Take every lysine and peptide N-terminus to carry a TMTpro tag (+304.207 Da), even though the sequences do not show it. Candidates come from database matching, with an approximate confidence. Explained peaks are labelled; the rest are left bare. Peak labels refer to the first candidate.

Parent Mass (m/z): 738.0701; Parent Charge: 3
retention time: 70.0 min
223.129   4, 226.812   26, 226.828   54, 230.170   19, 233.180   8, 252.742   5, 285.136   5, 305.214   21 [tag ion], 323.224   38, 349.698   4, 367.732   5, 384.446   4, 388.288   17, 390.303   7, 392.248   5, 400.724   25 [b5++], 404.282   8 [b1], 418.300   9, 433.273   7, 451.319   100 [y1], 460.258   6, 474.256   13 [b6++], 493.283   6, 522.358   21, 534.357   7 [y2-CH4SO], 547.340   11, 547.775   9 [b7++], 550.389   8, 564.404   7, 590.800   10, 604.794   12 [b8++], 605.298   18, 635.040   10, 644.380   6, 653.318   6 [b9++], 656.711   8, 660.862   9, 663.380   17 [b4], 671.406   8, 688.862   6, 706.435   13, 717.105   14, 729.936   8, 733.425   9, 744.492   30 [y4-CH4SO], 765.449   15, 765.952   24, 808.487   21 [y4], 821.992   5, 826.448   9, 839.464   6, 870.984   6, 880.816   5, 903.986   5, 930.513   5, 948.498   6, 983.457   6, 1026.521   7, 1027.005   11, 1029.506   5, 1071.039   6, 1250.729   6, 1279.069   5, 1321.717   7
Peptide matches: {"VAGMHFM[Oxidation]NPVPLM[Oxidation]K": "99%"}
Calculated monoisotopic mass: 2211.1864 Da; Matched intensity: 34%; Bond coverage: 9 of 13; Residues whose order the peaks leave open: A2-M4, P11-M13

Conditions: Biological source: Bdellovibrio bacteriovorus HD100. Conditions of this sample: strain: HD100 and K-12 MG1655; material: cell pellet; genotype: wild type; medium: Ca/HEPES buffer. Digestion enzyme: trypsin. The mass spectrometer was Orbitrap Fusion Lumos.